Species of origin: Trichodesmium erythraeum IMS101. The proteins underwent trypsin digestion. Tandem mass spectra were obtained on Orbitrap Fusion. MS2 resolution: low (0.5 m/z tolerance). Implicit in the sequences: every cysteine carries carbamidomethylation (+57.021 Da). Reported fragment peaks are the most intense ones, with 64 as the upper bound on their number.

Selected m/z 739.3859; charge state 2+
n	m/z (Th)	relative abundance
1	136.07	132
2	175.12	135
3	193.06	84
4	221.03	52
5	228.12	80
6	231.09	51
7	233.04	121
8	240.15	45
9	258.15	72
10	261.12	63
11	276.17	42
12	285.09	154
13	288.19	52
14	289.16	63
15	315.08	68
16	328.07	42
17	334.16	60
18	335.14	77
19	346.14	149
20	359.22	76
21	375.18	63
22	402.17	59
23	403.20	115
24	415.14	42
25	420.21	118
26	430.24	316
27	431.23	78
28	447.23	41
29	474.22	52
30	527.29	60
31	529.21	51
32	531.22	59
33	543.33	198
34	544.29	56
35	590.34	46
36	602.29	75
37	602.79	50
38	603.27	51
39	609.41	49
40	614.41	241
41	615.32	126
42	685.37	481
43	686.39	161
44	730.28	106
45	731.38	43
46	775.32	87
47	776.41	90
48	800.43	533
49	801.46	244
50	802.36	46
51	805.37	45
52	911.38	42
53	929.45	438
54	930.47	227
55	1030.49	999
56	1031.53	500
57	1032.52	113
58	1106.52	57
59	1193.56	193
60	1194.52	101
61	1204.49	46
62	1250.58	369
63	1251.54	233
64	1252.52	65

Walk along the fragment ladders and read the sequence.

Precursor m/z 739.3859, charge 2+, neutral mass 1476.757 Da.

In the y series, reading runs from the C-terminus and begins at water plus a proton (19.018):
y1 175.12: +156.10 = R
y2 288.19: +113.07 = L/I
y3 359.22: +71.03 = A
y4 430.24: +71.02 = A
y5 543.33: +113.09 = L/I
y6 614.41: +71.08 = A
y7 685.37: +70.96 = A
y8 800.43: +115.06 = D
y9 929.45: +129.02 = E
y10 1030.49: +101.04 = T
y11 1193.56: +163.07 = Y
y12 1250.58: +57.02 = G
End of the y ladder to MH+: 227.18 = a gap that may be A + R, or K/Q + V, or L/I + N (this step gives no order)

b series, N-terminal end first, starting from the mass of a proton (1.007):
b ion 228.12: +227.11 = a gap that may be A + R, or K/Q + V, or L/I + N (this step gives no order)
b ion 285.09: +56.97 = G

From these steps alone: [227.11]GYTEDAALAALR. L is written for L/I.

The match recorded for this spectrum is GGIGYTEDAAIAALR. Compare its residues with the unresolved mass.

227.11 Da is GGI, whose residues add up to 227.127.
Its calculated mass is 1476.757 Da, and the precursor gives 1476.757.

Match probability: 0.99
Fragment annotation: 1030.49 (y10); 800.43 (y8); 1031.53 (y10 isotope); 685.37 (y7); 929.45 (y9); 1250.58 (y12); 430.24 (y4); 801.46 (y8 isotope); 614.41 (y6); 1251.54 (y12 isotope); 930.47 (y9 isotope); 543.33 (y5); 1193.56 (y11); 686.39 (y7 isotope); 285.09 (b4); 175.12 (y1); 136.07 (immonium Y); 615.32 (y6 isotope); 420.21 (a5); 730.28 (prec-H2O 2+); 1194.52 (y11 isotope); 775.32 (b8-H2O); 228.12 (b3); 431.23 (y4 isotope); 359.22 (y3); 531.22 (b6-H2O); 544.29 (y5 isotope); 288.19 (y2); 911.38 (y9-H2O)